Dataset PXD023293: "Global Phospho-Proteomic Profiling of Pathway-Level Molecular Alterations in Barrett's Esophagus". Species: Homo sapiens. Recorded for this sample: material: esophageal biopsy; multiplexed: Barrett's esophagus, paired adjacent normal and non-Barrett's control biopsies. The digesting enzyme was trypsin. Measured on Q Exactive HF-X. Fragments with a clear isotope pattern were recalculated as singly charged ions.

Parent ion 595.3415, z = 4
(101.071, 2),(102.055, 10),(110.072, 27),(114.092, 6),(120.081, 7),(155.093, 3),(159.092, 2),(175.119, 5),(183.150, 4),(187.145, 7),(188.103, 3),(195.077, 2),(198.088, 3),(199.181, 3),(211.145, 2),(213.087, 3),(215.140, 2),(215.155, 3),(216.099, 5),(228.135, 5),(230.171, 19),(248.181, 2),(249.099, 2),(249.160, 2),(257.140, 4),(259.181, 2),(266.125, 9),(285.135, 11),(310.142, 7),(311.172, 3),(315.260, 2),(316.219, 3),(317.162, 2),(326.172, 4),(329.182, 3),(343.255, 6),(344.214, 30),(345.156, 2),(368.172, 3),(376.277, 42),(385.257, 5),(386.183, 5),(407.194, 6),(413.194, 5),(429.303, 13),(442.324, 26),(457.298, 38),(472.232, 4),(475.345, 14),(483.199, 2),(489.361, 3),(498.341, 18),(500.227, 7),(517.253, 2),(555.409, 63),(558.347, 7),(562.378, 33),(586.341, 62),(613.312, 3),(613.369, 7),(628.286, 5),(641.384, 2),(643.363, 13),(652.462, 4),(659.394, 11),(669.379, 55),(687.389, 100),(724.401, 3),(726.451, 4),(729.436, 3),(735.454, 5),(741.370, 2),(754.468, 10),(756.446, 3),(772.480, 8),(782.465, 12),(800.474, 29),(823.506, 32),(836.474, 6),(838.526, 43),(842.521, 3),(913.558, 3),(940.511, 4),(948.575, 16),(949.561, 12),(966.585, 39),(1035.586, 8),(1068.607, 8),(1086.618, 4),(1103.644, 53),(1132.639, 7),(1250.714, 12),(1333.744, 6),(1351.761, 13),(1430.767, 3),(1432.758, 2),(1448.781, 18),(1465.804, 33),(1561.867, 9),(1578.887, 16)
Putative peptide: [TMT6plex]-NIETIINTFHQYSVK[TMT6plex]L, 99%
Mods: a TMT 6/10/11-plex tag on the N-terminus and a TMT 6/10/11-plex tag on K15
Monoisotopic mass: 2377.3411 Da
Mass error: -1.8 ppm
Intensity explained: 66%
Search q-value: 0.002
From protein: Protein S100-A9 (S100A9, P06702)
Precursor neutral mass: 2377.337 Da
Termini: one end was not made by the enzyme
Annotation: 101.071 Imm-Q | 102.055 Imm-E | 110.072 Imm-H | 114.092 y1-H2O | 120.081 Imm-F | 187.145 internal TI-CO | 188.103 internal NT-CO | 198.088 internal NT-H2O | 215.140 internal TI | 216.099 internal NT | 228.135 internal IN | 230.171 intact tag | 257.140 internal FH-CO | 266.125 internal HQ | 285.135 internal FH | 311.172 internal INT-H2O | 316.219 a1 | 329.182 internal INT | 344.214 b1 | 368.172 internal TFH-H2O | 386.183 internal TFH | 413.194 internal FHQ | 429.303 a2 | 457.298 b2 | 489.361 y2 | 500.227 internal NTFH | 558.347 a3 | 586.341 b3 | 659.394 a4 | 669.379 b4-H2O | 687.389 b4 | 724.401 y10-H2O 2+ | 772.480 a5 | 782.465 b5-H2O | 800.474 b5 | 838.526 y5 | 913.558 b6 | 948.575 y6-H2O | 949.561 y6-NH3 | 966.585 y6 | 1086.618 y7-NH3 | 1103.644 y7 | 1250.714 y8 | 1333.744 y9-H2O | 1351.761 y9 | 1448.781 y10-NH3 | 1465.804 y10 | 1561.867 y11-NH3 | 1578.887 y11